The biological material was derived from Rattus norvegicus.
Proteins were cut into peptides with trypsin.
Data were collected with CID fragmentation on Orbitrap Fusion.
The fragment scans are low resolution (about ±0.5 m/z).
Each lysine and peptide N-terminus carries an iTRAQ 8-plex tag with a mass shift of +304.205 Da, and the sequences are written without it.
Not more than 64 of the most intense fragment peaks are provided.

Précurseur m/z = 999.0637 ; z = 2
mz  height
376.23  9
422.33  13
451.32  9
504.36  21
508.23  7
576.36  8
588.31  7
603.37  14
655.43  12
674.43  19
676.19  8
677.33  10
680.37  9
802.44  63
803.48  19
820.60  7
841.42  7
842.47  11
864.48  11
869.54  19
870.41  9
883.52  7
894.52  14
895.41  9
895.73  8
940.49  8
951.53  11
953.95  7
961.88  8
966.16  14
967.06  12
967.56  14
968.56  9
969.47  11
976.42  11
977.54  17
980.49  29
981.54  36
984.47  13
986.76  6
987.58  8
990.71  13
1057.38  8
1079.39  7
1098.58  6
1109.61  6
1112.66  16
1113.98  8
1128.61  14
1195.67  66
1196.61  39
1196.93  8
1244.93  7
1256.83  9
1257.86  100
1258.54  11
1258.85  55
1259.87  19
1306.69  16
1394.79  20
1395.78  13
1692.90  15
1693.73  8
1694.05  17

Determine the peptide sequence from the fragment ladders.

The precursor has m/z 999.0637 and charge 2+, which gives a neutral mass of 1996.113 Da.

Reading from the C-terminal end, the y series starts at water plus a proton (19.018):
y1 451.32: +432.30 = K(+304.21)
y2 508.23: +56.91 = G
y3 655.43: +147.20 = F
y5 869.54: +214.11 = a gap (could be D + V, or L/I + T, in either order)
y6 984.47: +114.93 = D
y 1098.58: +114.11 = a gap consistent with N, or G + G
y 1195.67: +97.09 = P
y 1394.79: +199.12 = a gap (could be A + Q, in either order)
Whole peptide (MH+) minus the last y ion: 602.33 = residues left unassigned

Stepping through the b ions from the N-terminus, beginning from a proton (1.007):
b1 376.23: +375.22 = A with the terminal +304.21
b2 504.36: +128.13 = Q
b3 603.37: +99.01 = V
b4 674.43: +71.06 = A
b5 802.44: +128.01 = Q
b 1128.61: +326.17 = a gap consistent with Y + Y

Result: AQVAQP<114.11>D<214.11>FGK, incomplete where a mass is shown.

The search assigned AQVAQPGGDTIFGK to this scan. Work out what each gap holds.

114.11 Da is GG, whose residues add up to 114.043.
214.11 Da is TI, whose residues add up to 214.132.
Calculated mass 1996.120 Da; observed 1996.113 Da.

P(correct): 99%
Explained peaks: y1 +K at 451.32; y2 +G at 508.23; y3 +F at 655.43; y5 +TI at 869.54; y6 +D at 984.47; y8 +GG at 1098.58; y9 +P at 1195.67; y11 +AQ at 1394.79; b1 +A at 376.23; b2 +Q at 504.36; b3 +V at 603.37; b4 +A at 674.43; b5 +Q at 802.44; b9 at 1128.61; y6-NH3 at 967.56; y10-NH3 at 1306.69; b5 isotope at 803.48; y5 isotope at 870.41; y6-NH3 isotope at 968.56; y9 isotope at 1196.61; y11 isotope at 1395.78